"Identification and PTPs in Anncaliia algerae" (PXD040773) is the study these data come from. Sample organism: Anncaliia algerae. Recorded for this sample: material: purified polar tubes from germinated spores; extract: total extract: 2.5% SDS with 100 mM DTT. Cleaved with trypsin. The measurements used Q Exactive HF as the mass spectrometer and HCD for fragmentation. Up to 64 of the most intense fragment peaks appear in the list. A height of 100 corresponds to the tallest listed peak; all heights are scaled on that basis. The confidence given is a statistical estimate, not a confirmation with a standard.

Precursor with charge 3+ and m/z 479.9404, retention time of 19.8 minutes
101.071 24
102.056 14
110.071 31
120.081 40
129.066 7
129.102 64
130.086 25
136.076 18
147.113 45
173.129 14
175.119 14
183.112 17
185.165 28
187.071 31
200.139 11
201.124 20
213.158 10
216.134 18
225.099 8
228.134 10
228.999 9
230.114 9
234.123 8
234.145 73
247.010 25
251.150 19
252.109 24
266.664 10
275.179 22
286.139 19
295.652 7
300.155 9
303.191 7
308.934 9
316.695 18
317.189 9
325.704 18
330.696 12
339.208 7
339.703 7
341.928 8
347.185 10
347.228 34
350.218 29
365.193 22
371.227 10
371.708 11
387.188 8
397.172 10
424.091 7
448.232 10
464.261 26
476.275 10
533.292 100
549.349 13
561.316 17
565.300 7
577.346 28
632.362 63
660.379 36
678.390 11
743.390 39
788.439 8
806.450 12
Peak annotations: imm. Q (101.071) | imm. E (102.056) | imm. H (110.071) | y1-H2O (129.102) | y1-NH3 (130.086) | y1 (147.113) | internal IS-CO (173.129) | internal IS-H2O (183.112) | a2 (185.165) | internal GE (187.071) | internal NL-CO (200.139) | internal IS (201.124) | b2 (213.158) | y2-H2O (216.134) | internal NL (228.134) | internal TQ (230.114) | y2 (234.145) | internal LH (251.150) | internal HN (252.109) | internal VGE (286.139) | internal GEI (300.155) | b6-H2O 2+ (330.696) | b6 2+ (339.703) | y3 (347.228) | b3 (350.218) | internal LHN (365.193) | y7-H2O 2+ (371.708) | internal GEIS (387.188) | b4 (464.261) | y4 (476.275) | y5 (533.292) | a5 (549.349) | b5 (577.346) | y6 (632.362) | b6-H2O (660.379) | b6 (678.390) | y7-NH3 (743.390) | b7-H2O (788.439) | b7 (806.450)
Match: VLHNLTQVGEISK
How sure: confident, 99%
Could also be: none found
Chemical formula: C63H108N18O20
Mass error: +0.4 ppm
Matched intensity: 76%
Cleavages seen: 11 of 12
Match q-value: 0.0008
Protein: Glucosamine 6-phosphate N-acetyltransferase (H312_03220, A0A059EWV6)
Location: 21-33
Measured neutral mass: 1436.799 Da